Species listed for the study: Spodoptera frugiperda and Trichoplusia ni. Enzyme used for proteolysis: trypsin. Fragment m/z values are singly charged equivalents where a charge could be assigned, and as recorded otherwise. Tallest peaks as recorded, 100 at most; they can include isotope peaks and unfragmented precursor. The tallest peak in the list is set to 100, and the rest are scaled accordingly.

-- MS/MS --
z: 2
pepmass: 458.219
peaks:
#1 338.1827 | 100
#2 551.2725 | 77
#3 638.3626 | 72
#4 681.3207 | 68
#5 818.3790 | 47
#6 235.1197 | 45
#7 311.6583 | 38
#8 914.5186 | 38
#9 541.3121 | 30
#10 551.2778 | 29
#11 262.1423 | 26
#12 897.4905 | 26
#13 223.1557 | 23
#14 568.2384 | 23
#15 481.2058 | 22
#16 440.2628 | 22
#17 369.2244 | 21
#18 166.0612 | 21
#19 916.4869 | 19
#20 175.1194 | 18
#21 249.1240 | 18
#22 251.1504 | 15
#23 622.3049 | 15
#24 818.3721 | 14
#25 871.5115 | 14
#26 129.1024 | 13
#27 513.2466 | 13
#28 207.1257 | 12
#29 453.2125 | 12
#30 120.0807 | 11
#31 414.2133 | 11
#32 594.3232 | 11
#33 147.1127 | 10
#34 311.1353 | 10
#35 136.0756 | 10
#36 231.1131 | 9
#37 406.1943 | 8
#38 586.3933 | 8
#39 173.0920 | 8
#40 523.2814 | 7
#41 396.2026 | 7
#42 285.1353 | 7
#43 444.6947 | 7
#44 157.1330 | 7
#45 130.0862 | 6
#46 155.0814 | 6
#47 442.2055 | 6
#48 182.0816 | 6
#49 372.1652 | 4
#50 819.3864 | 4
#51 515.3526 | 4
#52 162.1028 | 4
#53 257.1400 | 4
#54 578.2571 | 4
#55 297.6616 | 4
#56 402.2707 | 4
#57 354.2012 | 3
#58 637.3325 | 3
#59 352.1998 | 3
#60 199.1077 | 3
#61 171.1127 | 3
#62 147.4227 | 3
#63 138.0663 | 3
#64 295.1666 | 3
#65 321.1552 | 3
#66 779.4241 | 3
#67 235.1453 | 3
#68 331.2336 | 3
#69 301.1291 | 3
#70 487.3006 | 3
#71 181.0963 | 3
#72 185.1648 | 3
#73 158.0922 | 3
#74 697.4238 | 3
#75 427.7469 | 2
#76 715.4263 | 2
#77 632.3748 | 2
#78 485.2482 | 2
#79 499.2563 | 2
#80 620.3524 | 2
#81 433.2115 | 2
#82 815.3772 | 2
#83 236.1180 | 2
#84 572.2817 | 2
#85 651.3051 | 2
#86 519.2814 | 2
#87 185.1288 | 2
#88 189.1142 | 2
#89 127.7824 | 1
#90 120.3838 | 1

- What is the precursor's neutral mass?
  (m/z − 1.00728) × 2 = 914.423 Da.

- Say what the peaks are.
  * 136.0756 = imm Y
* 158.0922 = y1-NH3
* 175.1194 = y1
* 207.1257 = a2
* 235.1197 = b2
* 321.1552 = y2-NH3
* 338.1827 = y2
* 453.2125 = y3
* 481.2058 = int HIDD
* 568.2384 = y4
* 578.2571 = b5
* 681.3207 = y5
* 818.3790 = y6
* 819.3864 = y6+i

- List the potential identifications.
  PHIDDYR (confidence 0.99)

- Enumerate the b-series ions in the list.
  b2 and b5.

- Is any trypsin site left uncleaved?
  No missed sites.

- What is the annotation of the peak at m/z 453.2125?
  Identity of m/z 453.2125: y3 - the last 3 residues (DYR), charge 1+.